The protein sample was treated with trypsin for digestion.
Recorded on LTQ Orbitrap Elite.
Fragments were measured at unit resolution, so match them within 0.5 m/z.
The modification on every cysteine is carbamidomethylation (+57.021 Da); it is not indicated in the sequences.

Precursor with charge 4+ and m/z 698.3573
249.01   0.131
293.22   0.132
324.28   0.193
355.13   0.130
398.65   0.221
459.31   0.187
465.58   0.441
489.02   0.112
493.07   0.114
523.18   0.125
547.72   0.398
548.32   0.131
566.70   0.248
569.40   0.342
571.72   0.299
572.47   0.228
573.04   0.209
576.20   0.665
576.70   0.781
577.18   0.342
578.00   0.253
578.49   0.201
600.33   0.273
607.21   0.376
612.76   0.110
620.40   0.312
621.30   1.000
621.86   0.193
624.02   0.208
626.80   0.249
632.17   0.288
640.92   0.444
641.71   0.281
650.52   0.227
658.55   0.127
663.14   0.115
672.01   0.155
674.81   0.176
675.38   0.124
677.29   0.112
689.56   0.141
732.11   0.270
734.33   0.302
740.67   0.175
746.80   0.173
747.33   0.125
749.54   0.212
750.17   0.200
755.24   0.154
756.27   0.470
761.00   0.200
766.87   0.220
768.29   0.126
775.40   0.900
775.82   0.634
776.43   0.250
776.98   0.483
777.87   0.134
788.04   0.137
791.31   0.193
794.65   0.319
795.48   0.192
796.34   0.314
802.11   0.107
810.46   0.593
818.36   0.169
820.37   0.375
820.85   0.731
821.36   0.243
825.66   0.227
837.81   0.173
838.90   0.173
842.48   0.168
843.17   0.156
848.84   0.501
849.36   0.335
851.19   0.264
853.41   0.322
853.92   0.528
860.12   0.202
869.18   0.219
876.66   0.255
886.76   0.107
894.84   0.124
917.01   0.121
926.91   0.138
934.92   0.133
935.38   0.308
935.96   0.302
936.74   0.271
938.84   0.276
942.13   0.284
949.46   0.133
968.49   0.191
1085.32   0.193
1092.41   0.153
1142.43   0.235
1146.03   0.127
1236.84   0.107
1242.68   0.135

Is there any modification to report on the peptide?
No.

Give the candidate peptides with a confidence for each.
RPLTFFCYGVGVLEGGELPDTHLGR (confidence 99%)

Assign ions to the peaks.
640.92: y12++ | 465.58: y13+++ +L | 775.82: y15++ +GV | 853.41: y17++ +GV | 569.40: y17+++ | 935.38: y18++ +Y | 1142.43: b9+ | 621.30: b10++ +V | 756.27: b13++ +GVL | 820.85: b14++ +E | 848.84: b15++ +G | 942.13: b17++ +GE | 746.80: y14++ or b13-H2O++

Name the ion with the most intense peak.
The ion observed at m/z 621.30 is b10++. It represents the first 10 residues (RPLTFFCYGV), charge 2+.

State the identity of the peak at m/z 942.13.
What appears at m/z 942.13 is b17++, namely the first 17 residues (RPLTFFCYGVGVLEGGE), charge 2+.